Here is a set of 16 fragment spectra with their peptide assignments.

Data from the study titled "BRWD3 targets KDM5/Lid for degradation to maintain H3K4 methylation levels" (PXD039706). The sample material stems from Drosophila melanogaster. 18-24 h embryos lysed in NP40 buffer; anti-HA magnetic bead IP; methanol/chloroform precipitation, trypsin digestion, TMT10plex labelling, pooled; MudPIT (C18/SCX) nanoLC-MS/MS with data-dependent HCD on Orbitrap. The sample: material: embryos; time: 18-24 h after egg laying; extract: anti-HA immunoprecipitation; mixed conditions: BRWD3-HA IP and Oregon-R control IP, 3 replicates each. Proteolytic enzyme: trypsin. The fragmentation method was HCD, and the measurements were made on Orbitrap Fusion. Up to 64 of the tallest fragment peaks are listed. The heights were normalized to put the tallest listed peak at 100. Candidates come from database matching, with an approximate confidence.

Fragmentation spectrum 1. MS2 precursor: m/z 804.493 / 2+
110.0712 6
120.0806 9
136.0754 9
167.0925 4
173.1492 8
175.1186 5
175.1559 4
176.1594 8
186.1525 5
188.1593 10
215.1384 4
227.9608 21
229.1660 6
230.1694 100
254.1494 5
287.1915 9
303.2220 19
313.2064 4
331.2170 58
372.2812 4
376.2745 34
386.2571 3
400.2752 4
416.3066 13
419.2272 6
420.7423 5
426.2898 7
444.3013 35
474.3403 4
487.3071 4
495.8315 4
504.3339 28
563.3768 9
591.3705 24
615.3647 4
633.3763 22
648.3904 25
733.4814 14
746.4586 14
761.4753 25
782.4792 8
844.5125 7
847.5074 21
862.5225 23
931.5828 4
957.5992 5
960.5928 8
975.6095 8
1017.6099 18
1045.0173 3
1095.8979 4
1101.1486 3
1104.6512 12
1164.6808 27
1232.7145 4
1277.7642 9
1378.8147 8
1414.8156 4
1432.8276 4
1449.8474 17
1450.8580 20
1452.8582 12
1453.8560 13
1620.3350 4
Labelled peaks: 376.2745 y1 +K(+229.16); 504.3339 y2 +Q; 633.3763 y3 +E; 746.4586 y4 +L; 847.5074 y5 +T; 960.5928 y6 +L; 1017.6099 y7 +G; 1164.6808 y8 +F; 1277.7642 y9 +I; 331.2170 b1 +(+229.16)-T; 444.3013 b2 +I; 591.3705 b3 +F; 648.3904 b4 +G; 761.4753 b5 +L; 862.5225 b6 +T; 975.6095 b7 +L; 1104.6512 b8 +E; 1232.7145 b9 +Q; 487.3071 y2-NH3; 615.3647 y3-H2O; 426.2898 b2-H2O; 844.5125 b6-H2O; 957.5992 b7-H2O; 303.2220 a1; 416.3066 a2; 563.3768 a3; 733.4814 a5; 215.1384 int. LT; 419.2272 int. FGLT; 120.0806 imm. F; 230.1694 cleaved tag
Suggested sequence: (+229.16)-TIFGLTLEQK(+229.16)
Confidence in the match: 99%
Neutral mass: 1606.971 Da

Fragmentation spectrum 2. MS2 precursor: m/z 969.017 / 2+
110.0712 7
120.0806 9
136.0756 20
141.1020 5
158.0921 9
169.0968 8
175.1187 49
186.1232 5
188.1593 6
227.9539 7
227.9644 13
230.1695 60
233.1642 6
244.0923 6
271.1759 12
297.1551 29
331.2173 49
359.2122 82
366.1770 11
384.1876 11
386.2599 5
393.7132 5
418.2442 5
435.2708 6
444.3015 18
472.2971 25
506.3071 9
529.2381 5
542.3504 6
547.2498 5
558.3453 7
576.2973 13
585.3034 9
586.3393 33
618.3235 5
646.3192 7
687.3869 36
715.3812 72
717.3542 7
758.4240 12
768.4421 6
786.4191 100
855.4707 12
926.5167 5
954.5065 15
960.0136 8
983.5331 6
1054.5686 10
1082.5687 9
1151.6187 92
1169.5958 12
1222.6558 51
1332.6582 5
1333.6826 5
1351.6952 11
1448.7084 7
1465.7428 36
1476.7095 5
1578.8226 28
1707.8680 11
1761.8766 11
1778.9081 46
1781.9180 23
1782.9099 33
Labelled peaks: 175.1187 y1 +R; 435.2708 y3 +FL; 506.3071 y4 +A; 768.4421 y6 +YV; 855.4707 y7 +S; 983.5331 y8 +Q; 1054.5686 y9 +A; 1151.6187 y10 +P; 1222.6558 y11 +A; 1351.6952 y12 +E; 1465.7428 y13 +N; 1578.8226 y14 +I; 359.2122 b1 +(+229.16)-E; 472.2971 b2 +I; 586.3393 b3 +N; 715.3812 b4 +E; 786.4191 b5 +A; 954.5065 b7 +PA; 1082.5687 b8 +Q; 1169.5958 b9 +S; 1332.6582 b10 +Y; 158.0921 y1-NH3; 271.1759 y2-NH3; 418.2442 y3-NH3; 1333.6826 y12-H2O; 1448.7084 y13-NH3; 331.2173 a1; 444.3015 a2; 558.3453 a3; 687.3869 a4; 758.4240 a5; 926.5167 a7; 960.0136 p-H2O²⁺; 141.1020 int. AP-CO; 169.0968 int. AP; 244.0923 int. NE; 297.1551 int. PAQ; 384.1876 int. PAQS; 547.2498 int. PAQSY; 646.3192 int. PAQSYV; 120.0806 imm. F; 136.0756 imm. Y; 230.1695 cleaved tag
Suggested sequence: (+229.16)-EINEAPAQSYVAFLR
Confidence in the match: 99%
From protein: GH14654p (GstE1, Q7KK90)
Protein's organism: Drosophila melanogaster
Neutral mass: 1936.019 Da

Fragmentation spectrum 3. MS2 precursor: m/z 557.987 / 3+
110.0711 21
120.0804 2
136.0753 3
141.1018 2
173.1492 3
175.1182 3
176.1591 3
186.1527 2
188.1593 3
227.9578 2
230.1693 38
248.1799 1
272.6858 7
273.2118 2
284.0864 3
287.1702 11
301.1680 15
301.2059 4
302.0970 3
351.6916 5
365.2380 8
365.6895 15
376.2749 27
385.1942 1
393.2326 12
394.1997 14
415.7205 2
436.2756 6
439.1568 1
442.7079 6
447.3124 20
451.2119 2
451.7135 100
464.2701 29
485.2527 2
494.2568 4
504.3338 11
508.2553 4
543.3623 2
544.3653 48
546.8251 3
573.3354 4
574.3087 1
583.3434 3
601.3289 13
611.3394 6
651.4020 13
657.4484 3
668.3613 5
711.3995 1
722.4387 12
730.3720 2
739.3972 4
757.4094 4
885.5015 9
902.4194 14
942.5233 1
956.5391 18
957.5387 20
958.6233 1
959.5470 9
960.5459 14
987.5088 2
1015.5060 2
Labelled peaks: 376.2749 y1 +K(+229.16); 447.3124 y2 +A; 544.3653 y3 +P; 272.6858 y3²⁺; 657.4484 y4 +L; 301.2059 b1 +(+229.16)-A; 464.2701 b2 +Y; 601.3289 b3 +H; 301.1680 b3²⁺; 730.3720 b4 +E; 365.6895 b4²⁺; 394.1997 b5²⁺ +G; 902.4194 b6 +D; 451.7135 b6²⁺; 1015.5060 b7 +L; 508.2553 b7²⁺; 385.1942 b5-H2O²⁺; 442.7079 b6-H2O²⁺; 273.2118 a1; 436.2756 a2; 573.3354 a3; 987.5088 a7; 284.0864 int. EGD-H2O; 302.0970 int. EGD; 439.1568 int. HEGD; 110.0711 imm. H; 136.0753 imm. Y; 230.1693 cleaved tag
Suggested sequence: (+229.16)-AYHEGDLLPAK(+229.16)
Confidence in the match: 99%
From protein: RE03883p (Dmel\CG13321, Q7JZZ3)
Protein's organism: Drosophila melanogaster
Neutral mass: 1670.939 Da

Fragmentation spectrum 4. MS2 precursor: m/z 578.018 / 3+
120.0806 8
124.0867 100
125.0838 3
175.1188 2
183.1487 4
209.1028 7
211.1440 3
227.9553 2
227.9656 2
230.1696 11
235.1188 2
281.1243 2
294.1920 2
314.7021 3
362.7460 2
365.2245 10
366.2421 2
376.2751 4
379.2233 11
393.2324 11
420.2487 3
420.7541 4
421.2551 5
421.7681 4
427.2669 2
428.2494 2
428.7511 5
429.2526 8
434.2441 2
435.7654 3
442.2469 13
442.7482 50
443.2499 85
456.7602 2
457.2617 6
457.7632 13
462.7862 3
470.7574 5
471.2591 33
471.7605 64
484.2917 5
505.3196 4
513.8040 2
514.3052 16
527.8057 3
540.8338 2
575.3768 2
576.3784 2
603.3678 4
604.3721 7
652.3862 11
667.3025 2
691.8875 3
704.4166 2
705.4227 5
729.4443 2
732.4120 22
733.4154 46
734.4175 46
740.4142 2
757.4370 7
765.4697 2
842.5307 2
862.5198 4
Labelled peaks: 376.2751 y1 +K(+229.16); 505.3196 y2 +E; 652.3862 y3 +F; 765.4697 y4 +L; 862.5198 y5 +P; 314.7021 b3²⁺ +(+229.16)-RLE; 757.4370 b4 +E; 379.2233 b4²⁺; 435.7654 b5²⁺ +I; 484.2917 b6²⁺ +P; 540.8338 b7²⁺ +L; 740.4142 b4-NH3; 729.4443 a4; 120.0806 imm. F; 230.1696 cleaved tag
Suggested sequence: (+229.16)-RLEEIPLFEK(+229.16)
Confidence in the match: 90%
From protein: Eukaryotic translation initiation factor 3 subunit A (eIF3a, Q9VN25)
Protein's organism: Drosophila melanogaster
Neutral mass: 1731.032 Da

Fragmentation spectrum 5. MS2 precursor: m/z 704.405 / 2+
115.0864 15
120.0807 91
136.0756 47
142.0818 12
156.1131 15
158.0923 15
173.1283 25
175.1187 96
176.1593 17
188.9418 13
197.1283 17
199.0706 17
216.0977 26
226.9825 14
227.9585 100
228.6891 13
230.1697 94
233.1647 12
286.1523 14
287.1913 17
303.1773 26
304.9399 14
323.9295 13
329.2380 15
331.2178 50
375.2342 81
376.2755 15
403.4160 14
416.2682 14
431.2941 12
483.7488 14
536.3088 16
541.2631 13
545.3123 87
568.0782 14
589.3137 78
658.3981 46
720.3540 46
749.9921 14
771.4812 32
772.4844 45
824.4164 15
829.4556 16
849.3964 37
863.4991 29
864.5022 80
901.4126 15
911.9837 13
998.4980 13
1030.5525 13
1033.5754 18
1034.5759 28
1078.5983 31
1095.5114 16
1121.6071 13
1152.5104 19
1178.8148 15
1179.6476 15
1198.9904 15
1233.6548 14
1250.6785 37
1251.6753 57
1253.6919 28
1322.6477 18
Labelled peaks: 175.1187 y1 +R; 375.2342 y3 +SI; 863.4991 y7; 331.2178 b1 +(+229.16)-T; 545.3123 b3 +VD; 658.3981 b4 +L; 771.4812 b5 +L; 1033.5754 b7 +FD; 158.0923 y1-NH3; 120.0807 imm. F; 230.1697 cleaved tag
Suggested sequence: (+229.16)-TVDLLFDSIR
Confidence in the match: 98%
From protein: Protein claret segregational (ncd, P20480)
Protein's organism: Drosophila melanogaster
Neutral mass: 1406.795 Da

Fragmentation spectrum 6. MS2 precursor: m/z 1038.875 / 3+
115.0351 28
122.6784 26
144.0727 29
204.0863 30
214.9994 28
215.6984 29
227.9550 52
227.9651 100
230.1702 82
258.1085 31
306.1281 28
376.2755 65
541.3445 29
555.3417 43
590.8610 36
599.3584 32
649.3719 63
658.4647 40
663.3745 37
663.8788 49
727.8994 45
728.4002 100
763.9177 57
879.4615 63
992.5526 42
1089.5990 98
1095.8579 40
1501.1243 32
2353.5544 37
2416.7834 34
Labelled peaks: 376.2755 y1 +K(+229.16); 649.3719 y4 +GTD; 879.4615 y6 +TE; 992.5526 y7 +L; 1089.5990 y8 +P; 658.4647 b2 +(+229.16)-K(+229.16)A; 555.3417 b6²⁺; 663.3745 b8²⁺ +SE; 727.8994 b9²⁺ +E; 230.1702 cleaved tag; 663.8788 b8²⁺ M+1
Suggested sequence: (+229.16)-K(+229.16)APPEQSEEAQEQDPLTEGTDK(+229.16)
Confidence in the match: 90%
Neutral mass: 3113.603 Da

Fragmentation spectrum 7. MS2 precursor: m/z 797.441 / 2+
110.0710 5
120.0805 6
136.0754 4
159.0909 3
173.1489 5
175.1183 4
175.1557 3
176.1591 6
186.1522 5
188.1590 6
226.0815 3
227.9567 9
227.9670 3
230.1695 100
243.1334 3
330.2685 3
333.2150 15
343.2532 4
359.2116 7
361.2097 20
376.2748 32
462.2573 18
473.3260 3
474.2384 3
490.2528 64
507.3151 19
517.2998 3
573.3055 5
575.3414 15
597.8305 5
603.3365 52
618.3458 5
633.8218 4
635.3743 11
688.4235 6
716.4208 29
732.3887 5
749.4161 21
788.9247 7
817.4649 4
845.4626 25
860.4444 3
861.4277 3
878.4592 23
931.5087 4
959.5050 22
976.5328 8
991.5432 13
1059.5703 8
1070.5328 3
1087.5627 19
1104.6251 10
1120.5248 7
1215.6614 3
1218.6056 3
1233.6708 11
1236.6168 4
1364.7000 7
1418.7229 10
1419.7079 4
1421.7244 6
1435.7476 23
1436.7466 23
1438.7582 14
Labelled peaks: 376.2748 y1 +K(+229.16); 507.3151 y2 +M; 635.3743 y3 +Q; 749.4161 y4 +N; 878.4592 y5 +E; 991.5432 y6 +L; 1104.6251 y7 +L; 1233.6708 y8 +E; 361.2097 b1 +(+229.16)-M; 490.2528 b2 +E; 603.3365 b3 +L; 716.4208 b4 +L; 845.4626 b5 +E; 959.5050 b6 +N; 1087.5627 b7 +Q; 1218.6056 b8 +M; 618.3458 y3-NH3; 732.3887 y4-NH3; 860.4444 y5-H2O; 861.4277 y5-NH3; 1215.6614 y8-H2O; 1070.5328 b7-NH3; 333.2150 a1; 462.2573 a2; 575.3414 a3; 688.4235 a4; 817.4649 a5; 931.5087 a6; 1059.5703 a7; 788.9247 p-NH3²⁺; 243.1334 int. EL; 230.1695 cleaved tag
Suggested sequence: (+229.16)-MELLENQMK(+229.16)
Confidence in the match: 99%
Neutral mass: 1592.867 Da

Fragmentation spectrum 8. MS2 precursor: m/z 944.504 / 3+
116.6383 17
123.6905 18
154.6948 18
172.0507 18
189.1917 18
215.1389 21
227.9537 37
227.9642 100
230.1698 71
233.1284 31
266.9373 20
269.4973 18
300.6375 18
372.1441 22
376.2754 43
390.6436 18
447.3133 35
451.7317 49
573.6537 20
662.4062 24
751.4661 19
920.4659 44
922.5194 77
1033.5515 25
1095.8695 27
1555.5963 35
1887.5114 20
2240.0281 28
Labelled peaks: 376.2754 y1 +K(+229.16); 447.3133 y2 +A; 662.4062 y4 +NT; 922.5194 y6 +PY; 920.4659 b7; 1033.5515 b8 +L; 230.1698 cleaved tag
Suggested sequence: (+229.16)-YPGQTSGLVTLTNANYPYNTAK(+229.16)
Confidence in the match: 90%
From protein: CD109 antigen (Tep2, Q8IPH5)
Protein's organism: Drosophila melanogaster
Neutral mass: 2830.490 Da

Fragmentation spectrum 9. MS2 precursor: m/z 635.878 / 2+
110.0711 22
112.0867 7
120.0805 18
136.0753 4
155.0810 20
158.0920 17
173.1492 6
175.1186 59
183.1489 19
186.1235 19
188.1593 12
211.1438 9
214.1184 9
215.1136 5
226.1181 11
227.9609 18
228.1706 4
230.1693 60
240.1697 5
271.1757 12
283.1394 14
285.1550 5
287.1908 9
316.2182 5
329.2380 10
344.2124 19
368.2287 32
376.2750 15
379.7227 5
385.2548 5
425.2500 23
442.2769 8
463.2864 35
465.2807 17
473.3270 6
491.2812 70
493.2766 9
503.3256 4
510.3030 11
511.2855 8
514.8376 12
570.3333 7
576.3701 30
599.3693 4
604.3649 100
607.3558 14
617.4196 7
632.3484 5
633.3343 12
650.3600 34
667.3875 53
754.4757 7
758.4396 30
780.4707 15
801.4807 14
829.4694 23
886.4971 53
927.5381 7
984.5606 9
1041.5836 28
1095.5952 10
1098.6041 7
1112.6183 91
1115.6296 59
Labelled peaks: 175.1186 y1 +R; 385.2548 y3 +PL; 442.2769 y4 +G; 570.3333 y6 +GA; 667.3875 y7 +P; 780.4707 y8 +L; 927.5381 y9 +F; 984.5606 y10 +G; 287.1908 b1 +(+229.16)-G; 344.2124 b2 +G; 491.2812 b3 +F; 604.3649 b4 +L; 758.4396 b6 +PG; 829.4694 b7 +A; 886.4971 b8 +G; 158.0920 y1-NH3; 271.1757 y2-NH3; 368.2287 y3-NH3; 425.2500 y4-NH3; 650.3600 y7-NH3; 316.2182 a2; 463.2864 a3; 576.3701 a4; 801.4807 a7; 155.0810 int. PG; 183.1489 int. LP-CO; 211.1438 int. LP; 226.1181 int. PGA; 283.1394 int. PGAG; 493.2766 int. PGAGPL; 112.0867 imm. R-NH3; 120.0805 imm. F; 230.1693 cleaved tag
Suggested sequence: (+229.16)-GGFLPGAGPLR
Confidence in the match: 99%
From protein: GM14617p (Mccc1, Q9V9T5)
Protein's organism: Drosophila melanogaster
Neutral mass: 1269.741 Da

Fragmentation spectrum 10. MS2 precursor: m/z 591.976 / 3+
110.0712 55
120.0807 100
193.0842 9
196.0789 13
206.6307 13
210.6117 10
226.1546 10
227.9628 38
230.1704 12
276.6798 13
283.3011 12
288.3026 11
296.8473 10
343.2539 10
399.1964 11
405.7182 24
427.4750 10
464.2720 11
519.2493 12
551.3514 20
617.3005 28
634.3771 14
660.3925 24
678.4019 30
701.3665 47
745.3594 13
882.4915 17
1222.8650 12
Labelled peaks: 617.3005 y7; 745.3594 y9 +GA; 464.2720 b2 +(+229.16)-SF; 678.4019 b4 +LT; 882.4915 b6 +FG; 399.1964 y4-NH3; 660.3925 b4-H2O; 120.0807 imm. F; 230.1704 cleaved tag
Suggested sequence: (+229.16)-SFLTFGFGAGGSGPSR
Confidence in the match: 90%
Neutral mass: 1772.906 Da

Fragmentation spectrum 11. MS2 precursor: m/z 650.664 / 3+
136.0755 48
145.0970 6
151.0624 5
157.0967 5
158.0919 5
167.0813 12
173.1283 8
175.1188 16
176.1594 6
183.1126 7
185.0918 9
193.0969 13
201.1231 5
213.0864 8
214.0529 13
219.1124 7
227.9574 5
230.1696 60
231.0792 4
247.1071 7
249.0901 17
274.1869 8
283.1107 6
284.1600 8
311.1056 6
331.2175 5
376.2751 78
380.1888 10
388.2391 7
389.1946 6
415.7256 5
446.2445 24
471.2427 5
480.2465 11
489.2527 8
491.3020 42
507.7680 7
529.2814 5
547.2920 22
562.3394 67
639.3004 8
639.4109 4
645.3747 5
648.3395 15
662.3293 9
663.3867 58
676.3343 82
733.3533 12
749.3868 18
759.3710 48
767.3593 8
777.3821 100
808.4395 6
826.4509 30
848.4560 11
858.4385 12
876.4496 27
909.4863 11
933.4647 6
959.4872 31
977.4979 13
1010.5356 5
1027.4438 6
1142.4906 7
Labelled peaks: 376.2751 y1 +K(+229.16); 491.3020 y2 +D; 562.3394 y3 +A; 663.3867 y4 +T; 826.4509 y5 +Y; 331.2175 b1 +(+229.16)-T; 446.2445 b2 +D; 547.2920 b3 +T; 676.3343 b4 +E; 777.3821 b5 +T; 876.4496 b6 +V; 977.4979 b7 +T; 645.3747 y4-H2O; 808.4395 y5-H2O; 909.4863 y6-CH4SO; 1010.5356 y7-CH4SO; 529.2814 b3-H2O; 759.3710 b5-H2O; 858.4385 b6-H2O; 959.4872 b7-H2O; 648.3395 a4; 749.3868 a5; 848.4560 a6; 173.1283 int. TV-CO; 183.1126 int. TV-H2O; 201.1231 int. TV; 231.0792 int. TM(+15.99)-H2O; 249.0901 int. TM(+15.99); 283.1107 int. M(+15.99)Y-CO; 311.1056 int. M(+15.99)Y; 136.0755 imm. Y; 230.1696 cleaved tag
Suggested sequence: (+229.16)-TDTETVTM(+15.99)YTADK(+229.16)
Confidence in the match: 99%
Neutral mass: 1948.970 Da

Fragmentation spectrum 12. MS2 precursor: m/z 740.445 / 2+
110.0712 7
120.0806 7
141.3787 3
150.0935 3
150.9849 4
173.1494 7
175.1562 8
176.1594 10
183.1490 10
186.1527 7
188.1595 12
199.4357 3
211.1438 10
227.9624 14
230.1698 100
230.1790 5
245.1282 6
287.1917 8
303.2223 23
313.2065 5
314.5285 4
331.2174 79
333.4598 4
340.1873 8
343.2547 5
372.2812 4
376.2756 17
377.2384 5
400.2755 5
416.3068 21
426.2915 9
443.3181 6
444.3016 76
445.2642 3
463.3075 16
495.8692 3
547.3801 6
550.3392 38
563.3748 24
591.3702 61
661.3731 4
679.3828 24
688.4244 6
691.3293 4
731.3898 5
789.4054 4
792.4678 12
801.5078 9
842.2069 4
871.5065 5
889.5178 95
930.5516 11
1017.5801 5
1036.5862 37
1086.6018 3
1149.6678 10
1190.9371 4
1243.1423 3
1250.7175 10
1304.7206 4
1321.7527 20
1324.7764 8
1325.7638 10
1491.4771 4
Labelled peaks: 376.2756 y1 +K(+229.16); 463.3075 y2 +S; 550.3392 y3 +S; 679.3828 y4 +E; 792.4678 y5 +I; 889.5178 y6 +P; 445.2642 y6²⁺; 1036.5862 y7 +F; 1149.6678 y8 +I; 331.2174 b1 +(+229.16)-T; 444.3016 b2 +I; 591.3702 b3 +F; 688.4244 b4 +P; 801.5078 b5 +I; 930.5516 b6 +E; 1017.5801 b7 +S; 661.3731 y4-H2O; 871.5065 y6-H2O; 426.2915 b2-H2O; 1086.6018 b8-H2O; 303.2223 a1; 416.3068 a2; 563.3748 a3; 183.1490 int. PI-CO; 211.1438 int. PI; 245.1282 int. FP; 340.1873 int. PIE; 120.0806 imm. F; 230.1698 cleaved tag
Suggested sequence: (+229.16)-TIFPIESSK(+229.16)
Confidence in the match: 99%
From protein: LD29573p (Rexo5, Q9VRX7)
Protein's organism: Drosophila melanogaster
Neutral mass: 1478.875 Da

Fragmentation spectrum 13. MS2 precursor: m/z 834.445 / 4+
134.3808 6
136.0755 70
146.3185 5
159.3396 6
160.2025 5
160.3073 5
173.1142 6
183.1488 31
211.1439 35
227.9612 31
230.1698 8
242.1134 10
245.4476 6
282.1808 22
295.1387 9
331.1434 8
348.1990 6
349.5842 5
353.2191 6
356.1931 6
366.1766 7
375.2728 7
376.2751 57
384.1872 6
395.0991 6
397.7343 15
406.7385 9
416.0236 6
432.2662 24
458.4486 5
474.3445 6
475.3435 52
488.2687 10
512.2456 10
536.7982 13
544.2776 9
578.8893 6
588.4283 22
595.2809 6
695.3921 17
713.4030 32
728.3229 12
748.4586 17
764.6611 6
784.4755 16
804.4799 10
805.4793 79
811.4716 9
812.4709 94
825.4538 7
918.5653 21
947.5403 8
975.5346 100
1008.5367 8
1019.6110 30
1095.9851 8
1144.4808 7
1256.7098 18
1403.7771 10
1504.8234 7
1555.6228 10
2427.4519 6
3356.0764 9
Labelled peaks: 376.2751 y1 +K(+229.16); 475.3435 y2 +V; 588.4283 y3 +L; 748.4586 y4 +C(+57.02); 805.4793 y5 +G; 918.5653 y6 +L; 1019.6110 y7 +T; 432.2662 b2 +(+229.16)-TT; 713.4030 b5 +PPS; 812.4709 b6 +V; 975.5346 b7 +Y; 1256.7098 b10 +PLA; 695.3921 b5-H2O; 784.4755 a6; 947.5403 a7; 183.1488 int. PL-CO; 211.1439 int. PL; 242.1134 int. PGS; 282.1808 int. PLA; 331.1434 int. LGC(+57.02); 384.1872 int. PGSAA; 512.2456 int. PGSAAQ; 544.2776 int. PPSVY; 136.0755 imm. Y; 230.1698 cleaved tag
Suggested sequence: (+229.16)-TTPPSVYPLAPGSAAQTNSM(+15.99)VTLGC(+57.02)LVK(+229.16)
Confidence in the match: 90%
Neutral mass: 3333.751 Da

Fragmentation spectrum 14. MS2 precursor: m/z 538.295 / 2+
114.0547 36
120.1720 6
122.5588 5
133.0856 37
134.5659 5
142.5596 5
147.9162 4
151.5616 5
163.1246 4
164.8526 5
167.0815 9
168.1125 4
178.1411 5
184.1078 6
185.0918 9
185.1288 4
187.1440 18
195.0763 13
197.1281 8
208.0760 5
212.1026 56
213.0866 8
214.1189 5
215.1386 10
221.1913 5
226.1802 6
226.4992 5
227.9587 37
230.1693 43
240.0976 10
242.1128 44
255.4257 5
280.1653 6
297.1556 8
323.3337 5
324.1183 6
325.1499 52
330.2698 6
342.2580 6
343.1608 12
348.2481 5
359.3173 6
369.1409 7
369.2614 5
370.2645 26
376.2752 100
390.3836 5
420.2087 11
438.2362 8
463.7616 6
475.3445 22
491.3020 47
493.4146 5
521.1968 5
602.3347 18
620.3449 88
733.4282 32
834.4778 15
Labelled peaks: 376.2752 y1 +K(+229.16); 491.3020 y2 +D; 620.3449 y3 +E; 733.4282 y4 +L; 834.4778 y5 +T; 114.0547 b1 +(+42.01)-A; 242.1128 b2 +Q; 343.1608 b3 +T; 602.3347 y3-H2O; 325.1499 b3-H2O; 438.2362 b4-H2O; 214.1189 a2; 187.1440 int. TL-CO; 197.1281 int. TL-H2O; 215.1386 int. TL; 230.1693 cleaved tag
Suggested sequence: (+42.01)-AQTLEDK(+229.16)
Confidence in the match: 99%
From protein: Tat-binding protein-1 (Rpt5, Q9XZC3)
Protein's organism: Drosophila melanogaster
Neutral mass: 1074.575 Da

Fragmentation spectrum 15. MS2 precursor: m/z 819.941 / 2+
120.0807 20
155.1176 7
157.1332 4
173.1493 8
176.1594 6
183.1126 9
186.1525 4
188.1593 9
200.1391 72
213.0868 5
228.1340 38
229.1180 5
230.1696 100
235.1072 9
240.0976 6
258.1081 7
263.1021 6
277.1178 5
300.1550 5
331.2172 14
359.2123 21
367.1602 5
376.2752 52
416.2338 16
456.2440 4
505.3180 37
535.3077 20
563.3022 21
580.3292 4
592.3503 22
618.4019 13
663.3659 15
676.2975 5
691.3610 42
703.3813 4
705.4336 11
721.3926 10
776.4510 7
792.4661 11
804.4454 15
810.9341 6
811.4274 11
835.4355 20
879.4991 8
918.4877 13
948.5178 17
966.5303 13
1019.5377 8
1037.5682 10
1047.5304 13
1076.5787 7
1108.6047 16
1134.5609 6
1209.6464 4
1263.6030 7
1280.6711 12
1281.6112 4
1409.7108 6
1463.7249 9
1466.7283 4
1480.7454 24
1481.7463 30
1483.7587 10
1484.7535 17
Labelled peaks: 376.2752 y1 +K(+229.16); 505.3180 y2 +E; 592.3503 y3 +S; 721.3926 y4 +E; 835.4355 y5 +N; 948.5178 y6 +L; 1076.5787 y7 +Q; 1280.6711 y9 +GF; 359.2123 b1 +(+229.16)-E; 416.2338 b2 +G; 563.3022 b3 +F; 691.3610 b4 +Q; 804.4454 b5 +L; 918.4877 b6 +N; 1047.5304 b7 +E; 1134.5609 b8 +S; 1263.6030 b9 +E; 703.3813 y4-H2O; 331.2172 a1; 535.3077 a3; 663.3659 a4; 776.4510 a5; 1019.5377 a7; 810.9341 p-H2O²⁺; 811.4274 p-NH3²⁺; 200.1391 int. LN-CO; 228.1340 int. LN; 120.0807 imm. F; 230.1696 cleaved tag
Suggested sequence: (+229.16)-EGFQLNESEK(+229.16)
Confidence in the match: 99%
From protein: Heat shock protein 83 (Gp93, Q9VAY2)
Protein's organism: Drosophila melanogaster
Neutral mass: 1637.867 Da

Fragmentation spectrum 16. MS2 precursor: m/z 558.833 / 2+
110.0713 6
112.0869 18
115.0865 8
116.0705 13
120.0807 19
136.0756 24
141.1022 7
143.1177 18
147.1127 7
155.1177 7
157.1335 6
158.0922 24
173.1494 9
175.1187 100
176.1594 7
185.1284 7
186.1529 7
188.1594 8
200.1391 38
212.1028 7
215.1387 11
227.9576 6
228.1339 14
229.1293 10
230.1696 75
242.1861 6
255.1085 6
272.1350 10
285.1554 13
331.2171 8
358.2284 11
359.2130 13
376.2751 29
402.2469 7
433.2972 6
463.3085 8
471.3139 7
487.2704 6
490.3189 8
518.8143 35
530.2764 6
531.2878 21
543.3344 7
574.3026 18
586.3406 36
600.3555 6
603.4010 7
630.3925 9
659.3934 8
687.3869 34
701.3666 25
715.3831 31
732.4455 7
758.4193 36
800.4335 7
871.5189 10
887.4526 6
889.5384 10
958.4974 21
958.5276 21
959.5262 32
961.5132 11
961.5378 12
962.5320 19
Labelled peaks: 175.1187 y1 +R; 630.3925 y6; 359.2130 b1 +(+229.16)-E; 487.2704 b2 +Q; 574.3026 b3 +S; 687.3869 b4 +L; 758.4193 b5 +A; 158.0922 y1-NH3; 229.1293 y2-NH3; 331.2171 a1; 659.3934 a4; 112.0869 imm. R-NH3; 230.1696 cleaved tag
Suggested sequence: (+229.16)-EQSLALAR
Confidence in the match: 99%
From protein: DNA replication licensing factor Mcm3 (Mcm3, Q9XYU1)
Protein's organism: Drosophila melanogaster
Neutral mass: 1115.651 Da